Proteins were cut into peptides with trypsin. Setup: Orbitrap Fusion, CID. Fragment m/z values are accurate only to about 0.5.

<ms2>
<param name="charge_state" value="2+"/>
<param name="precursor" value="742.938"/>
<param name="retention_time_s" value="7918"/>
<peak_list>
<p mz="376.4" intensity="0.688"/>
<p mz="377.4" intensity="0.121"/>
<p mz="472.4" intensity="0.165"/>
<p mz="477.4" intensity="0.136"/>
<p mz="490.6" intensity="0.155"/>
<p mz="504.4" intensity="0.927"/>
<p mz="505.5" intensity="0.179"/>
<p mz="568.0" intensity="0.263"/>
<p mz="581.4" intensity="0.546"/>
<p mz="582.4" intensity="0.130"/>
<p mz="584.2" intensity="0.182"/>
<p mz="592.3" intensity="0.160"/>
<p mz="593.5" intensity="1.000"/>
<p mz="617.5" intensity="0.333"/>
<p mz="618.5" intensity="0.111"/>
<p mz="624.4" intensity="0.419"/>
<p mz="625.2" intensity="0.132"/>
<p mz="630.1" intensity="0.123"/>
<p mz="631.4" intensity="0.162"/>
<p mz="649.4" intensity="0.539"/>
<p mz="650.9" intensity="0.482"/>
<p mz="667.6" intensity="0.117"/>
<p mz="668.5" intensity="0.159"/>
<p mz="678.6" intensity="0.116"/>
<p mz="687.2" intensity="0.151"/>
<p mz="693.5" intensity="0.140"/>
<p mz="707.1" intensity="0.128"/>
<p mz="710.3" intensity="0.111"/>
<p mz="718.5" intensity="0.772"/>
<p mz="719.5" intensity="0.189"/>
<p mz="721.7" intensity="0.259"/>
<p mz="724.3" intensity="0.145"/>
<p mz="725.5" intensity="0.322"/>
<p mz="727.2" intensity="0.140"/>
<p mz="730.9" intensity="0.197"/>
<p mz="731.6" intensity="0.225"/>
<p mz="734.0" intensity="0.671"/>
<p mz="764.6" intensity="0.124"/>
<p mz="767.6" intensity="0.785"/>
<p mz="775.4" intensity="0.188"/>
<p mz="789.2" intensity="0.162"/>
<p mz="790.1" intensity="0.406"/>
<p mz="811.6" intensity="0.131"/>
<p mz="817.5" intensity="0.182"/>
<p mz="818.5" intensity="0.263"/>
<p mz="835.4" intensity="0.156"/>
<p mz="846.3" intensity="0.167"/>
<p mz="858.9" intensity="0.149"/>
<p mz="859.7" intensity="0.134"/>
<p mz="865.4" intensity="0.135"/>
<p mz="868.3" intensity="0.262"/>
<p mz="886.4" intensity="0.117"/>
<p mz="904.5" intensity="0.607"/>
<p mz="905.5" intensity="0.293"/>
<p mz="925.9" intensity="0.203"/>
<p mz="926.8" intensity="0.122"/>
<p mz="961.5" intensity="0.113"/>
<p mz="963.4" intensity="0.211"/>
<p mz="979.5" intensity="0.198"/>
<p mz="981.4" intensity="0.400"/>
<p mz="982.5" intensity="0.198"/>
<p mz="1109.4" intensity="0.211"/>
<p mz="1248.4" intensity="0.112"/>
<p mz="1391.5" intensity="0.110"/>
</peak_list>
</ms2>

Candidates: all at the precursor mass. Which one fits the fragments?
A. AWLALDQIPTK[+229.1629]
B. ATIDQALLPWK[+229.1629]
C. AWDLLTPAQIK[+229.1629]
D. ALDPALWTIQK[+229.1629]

Best fit: D

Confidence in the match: 99%
Peak identities: 376.4 is y(1), 504.4 is y(2), 617.5 is y(3), 718.5 is y(4), 904.5 is y(5), 593.5 is y(8)^2, 650.9 is y(9)^2, 581.4 is b(6), 767.6 is b(7), 868.3 is b(8), 981.4 is b(9), 734.0 is prec-H2O^2, 377.4 is y(1) M+1, 505.5 is y(2) M+1, 582.4 is b(6) M+1, 618.5 is y(3) M+1, 719.5 is y(4) M+1, 905.5 is y(5) M+1, 982.5 is b(9) M+1